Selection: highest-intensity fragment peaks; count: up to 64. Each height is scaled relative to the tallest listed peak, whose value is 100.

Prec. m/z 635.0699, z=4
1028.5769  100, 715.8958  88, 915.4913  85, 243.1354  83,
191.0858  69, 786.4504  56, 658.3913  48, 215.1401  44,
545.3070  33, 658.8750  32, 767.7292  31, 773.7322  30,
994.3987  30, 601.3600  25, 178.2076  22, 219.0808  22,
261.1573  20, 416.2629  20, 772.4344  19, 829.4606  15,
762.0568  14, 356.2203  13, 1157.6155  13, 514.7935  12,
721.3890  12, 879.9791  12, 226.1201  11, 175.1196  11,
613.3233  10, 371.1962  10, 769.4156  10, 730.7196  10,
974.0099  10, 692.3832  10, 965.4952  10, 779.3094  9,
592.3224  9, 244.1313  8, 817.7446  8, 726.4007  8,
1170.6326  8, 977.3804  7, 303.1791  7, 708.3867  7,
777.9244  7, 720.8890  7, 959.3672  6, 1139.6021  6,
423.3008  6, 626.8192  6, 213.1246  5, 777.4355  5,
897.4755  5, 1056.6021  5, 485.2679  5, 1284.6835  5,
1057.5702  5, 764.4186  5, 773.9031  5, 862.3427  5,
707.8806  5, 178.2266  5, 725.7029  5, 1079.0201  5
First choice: SMEDKGMTNINDGLLRGISMLNK [0.99]
Modifications: none | Share of listed intensity explained: 36% | Bonds covered: 12 of 22 | Observed mass: 2536.250 Da
Ion assignments:
1028.5769  100 (unassigned), 715.8958  88 (y_13++), 915.4913  85 (unassigned), 243.1354  83 (unassigned),
191.0858  69 (a_2), 786.4504  56 (unassigned), 658.3913  48 (unassigned), 215.1401  44 (unassigned),
545.3070  33 (unassigned), 658.8750  32 (y_12++), 767.7292  31 (unassigned), 773.7322  30 (y_21+++),
994.3987  30 (b_9), 601.3600  25 (y_11++), 178.2076  22 (unassigned), 219.0808  22 (b_2),
261.1573  20 (y_2), 416.2629  20 (unassigned), 772.4344  19 (y_14++), 829.4606  15 (y_15++),
762.0568  14 (unassigned), 356.2203  13 (unassigned), 1157.6155  13 (unassigned), 514.7935  12 (unassigned),
721.3890  12 (unassigned), 879.9791  12 (y_16++), 226.1201  11 (unassigned), 175.1196  11 (unassigned),
613.3233  10 (unassigned), 371.1962  10 (unassigned), 769.4156  10 (unassigned), 730.7196  10 (y_20+++),
974.0099  10 (y_18++), 692.3832  10 (y_19+++), 965.4952  10 (y_18-NH3++), 779.3094  9 (b_7),
592.3224  9 (y_5), 244.1313  8 (y_2-NH3), 817.7446  8 (unassigned), 726.4007  8 (unassigned),
1170.6326  8 (unassigned), 977.3804  7 (b_9-NH3), 303.1791  7 (unassigned), 708.3867  7 (unassigned),
777.9244  7 (unassigned), 720.8890  7 (unassigned), 959.3672  6 (unassigned), 1139.6021  6 (unassigned),
423.3008  6 (unassigned), 626.8192  6 (unassigned), 213.1246  5 (unassigned), 777.4355  5 (unassigned),
897.4755  5 (unassigned), 1056.6021  5 (unassigned), 485.2679  5 (unassigned), 1284.6835  5 (unassigned),
1057.5702  5 (unassigned), 764.4186  5 (unassigned), 773.9031  5 (unassigned), 862.3427  5 (b_8-H2O),
707.8806  5 (unassigned), 178.2266  5 (unassigned), 725.7029  5 (unassigned), 1079.0201  5 (unassigned)

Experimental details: organism=Macaca mulatta. Aged female rhesus monkeys received a cortical injury to the hand area of primary motor cortex and were given intravenous vehicle (PBS) or mesenchymal stromal cell-derived extracellular vesicles; brain tissue, CSF and plasma proteomes were profiled over time. These runs are depleted plasma collected 14 days after injury, before the second infusion, from six monkeys. The sample: material: depleted plasma; health: cortical injury of primary motor cortex; time: 14 days after injury (before second infusion). Protease for the digest: trypsin. Instrument: Orbitrap Fusion Lumos, HCD.